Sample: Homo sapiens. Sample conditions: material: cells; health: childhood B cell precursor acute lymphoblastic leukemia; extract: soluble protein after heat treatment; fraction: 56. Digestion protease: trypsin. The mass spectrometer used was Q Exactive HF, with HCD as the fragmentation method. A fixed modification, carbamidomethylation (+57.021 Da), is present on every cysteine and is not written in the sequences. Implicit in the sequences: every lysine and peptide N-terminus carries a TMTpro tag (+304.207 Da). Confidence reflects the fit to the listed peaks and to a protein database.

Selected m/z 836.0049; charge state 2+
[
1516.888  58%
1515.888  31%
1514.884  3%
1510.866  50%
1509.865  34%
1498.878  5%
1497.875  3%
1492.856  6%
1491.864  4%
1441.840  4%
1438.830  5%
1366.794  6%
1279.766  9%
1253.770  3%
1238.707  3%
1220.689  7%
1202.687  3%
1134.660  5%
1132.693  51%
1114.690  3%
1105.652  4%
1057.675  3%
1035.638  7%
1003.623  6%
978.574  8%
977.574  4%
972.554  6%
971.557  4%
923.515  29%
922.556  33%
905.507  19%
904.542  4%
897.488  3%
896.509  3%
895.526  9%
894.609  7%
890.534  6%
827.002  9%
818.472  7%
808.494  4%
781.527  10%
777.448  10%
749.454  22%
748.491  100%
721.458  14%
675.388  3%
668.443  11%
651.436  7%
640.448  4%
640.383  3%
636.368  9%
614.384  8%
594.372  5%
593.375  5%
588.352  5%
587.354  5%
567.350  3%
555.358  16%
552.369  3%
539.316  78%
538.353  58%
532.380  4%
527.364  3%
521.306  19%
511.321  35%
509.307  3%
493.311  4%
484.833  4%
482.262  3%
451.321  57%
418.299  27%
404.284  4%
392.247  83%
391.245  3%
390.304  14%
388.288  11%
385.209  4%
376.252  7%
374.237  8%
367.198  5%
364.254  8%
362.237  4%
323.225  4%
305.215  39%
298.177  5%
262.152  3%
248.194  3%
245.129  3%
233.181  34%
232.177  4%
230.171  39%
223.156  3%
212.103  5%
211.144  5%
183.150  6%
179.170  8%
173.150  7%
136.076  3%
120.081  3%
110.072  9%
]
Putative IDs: {"SFPLSSPISK": "99%"}
Molecular formula: C65[13C]14H129N13[15N]4O21
Precursor error: +3.1 ppm
Cleavages seen: 8 of 9
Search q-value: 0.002
Protein match: Midasin (MDN1, Q9NU22)
Protein's organism: Homo sapiens
Neutral mass: 1669.995 Da
Assignments: {"immonium F": 120.081, "int PL-CO": 183.150, "int PL": 211.144, "int FP": 245.129, "int PLS": 298.177, "tag ion": 305.215, "a1": 364.254, "int PLSS": 385.209, "b1": 392.247, "y1": 451.321, "int PLSSP": 482.262, "a2": 511.321, "b2-H2O": 521.306, "y2": 538.353, "b2": 539.316, "b3": 636.368, "y9++": 640.383, "y3": 651.436, "a4": 721.458, "y4": 748.491, "b4": 749.454, "b5-H2O": 818.472, "precursor-H2O++": 827.002, "a6": 895.526, "y6-H2O": 904.542, "b6-H2O": 905.507, "y6": 922.556, "b6": 923.515, "y7": 1035.638, "y8-H2O": 1114.690, "y8": 1132.693, "b9-H2O": 1202.687, "b9": 1220.689, "y9": 1279.766}